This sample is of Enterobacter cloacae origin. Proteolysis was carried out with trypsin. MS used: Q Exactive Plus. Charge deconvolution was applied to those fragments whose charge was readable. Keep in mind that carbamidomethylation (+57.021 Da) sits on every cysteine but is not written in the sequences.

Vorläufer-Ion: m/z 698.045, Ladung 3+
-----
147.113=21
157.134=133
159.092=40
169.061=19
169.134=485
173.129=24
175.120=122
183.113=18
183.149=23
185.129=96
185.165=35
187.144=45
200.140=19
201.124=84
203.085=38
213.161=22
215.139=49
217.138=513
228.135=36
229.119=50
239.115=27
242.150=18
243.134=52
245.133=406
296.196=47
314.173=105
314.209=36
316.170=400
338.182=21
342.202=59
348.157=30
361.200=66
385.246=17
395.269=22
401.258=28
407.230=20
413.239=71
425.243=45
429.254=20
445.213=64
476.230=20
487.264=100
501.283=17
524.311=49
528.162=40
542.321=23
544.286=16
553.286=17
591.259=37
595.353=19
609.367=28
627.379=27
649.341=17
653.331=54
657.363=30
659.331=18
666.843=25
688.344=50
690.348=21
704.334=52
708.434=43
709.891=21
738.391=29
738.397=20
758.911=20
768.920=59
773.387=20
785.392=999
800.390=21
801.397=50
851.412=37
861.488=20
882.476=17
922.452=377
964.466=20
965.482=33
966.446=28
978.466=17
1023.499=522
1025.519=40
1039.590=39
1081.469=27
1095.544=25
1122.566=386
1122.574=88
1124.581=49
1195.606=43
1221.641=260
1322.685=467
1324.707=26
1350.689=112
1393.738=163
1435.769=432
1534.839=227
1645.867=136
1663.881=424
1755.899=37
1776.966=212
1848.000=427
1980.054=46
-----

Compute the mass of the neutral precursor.
2091.113 Da, obtained as 3 × (m/z − 1.00728).

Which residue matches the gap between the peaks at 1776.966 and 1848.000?
The gap is 71.034, which matches alanine (A), residue mass 71.037.

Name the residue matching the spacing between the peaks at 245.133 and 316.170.
gap=71.037; residue=alanine (A); residue mass=71.037

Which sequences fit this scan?
LMAIEVLTVVTHPSNPSQR
Confidence in the match: near certain, 99%

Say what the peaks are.
175.120 → y(1) +R
487.264 → y(4) +PSQ
688.344 → y(6) +SN
785.392 → y(7) +P
922.452 → y(8) +H
1023.499 → y(9) +T
1122.566 → y(10) +V
1221.641 → y(11) +V
1322.685 → y(12) +T
1435.769 → y(13) +L
1534.839 → y(14) +V
1663.881 → y(15) +E
1776.966 → y(16) +I
1848.000 → y(17) +A
245.133 → b(2) +LM
316.170 → b(3) +A
429.254 → b(4) +I
657.363 → b(6) +EV
653.331 → y(12)-17^2+
758.911 → y(14)-18^2+
1645.867 → y(15)-18
217.138 → a(2)
401.258 → a(4)
157.134 → int AI-28
173.129 → int TV-28
183.113 → int TV-18
185.129 → int AI
185.165 → int VL-28
187.144 → int LT-28
201.124 → int TV
203.085 → int MA
213.161 → int VL
215.139 → int LT
229.119 → int EV
239.115 → int TH
243.134 → int IE
296.196 → int VLT-18
314.173 → int AIE
314.209 → int VLT
338.182 → int VTH
342.202 → int IEV
413.239 → int AIEV
445.213 → int MAIE

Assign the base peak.
That peak, m/z 785.392, is y(7): the last 7 residues (PSNPSQR), charge 1+.

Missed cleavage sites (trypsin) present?
No, none.

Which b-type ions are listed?
b2, b3, b4 and b6.

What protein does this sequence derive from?
Cyclic-guanylate-specific phosphodiesterase (TUM16652_40730, A0ABD0BZ85), residues 46 to 64 (not unique: other genes encoding it, 1).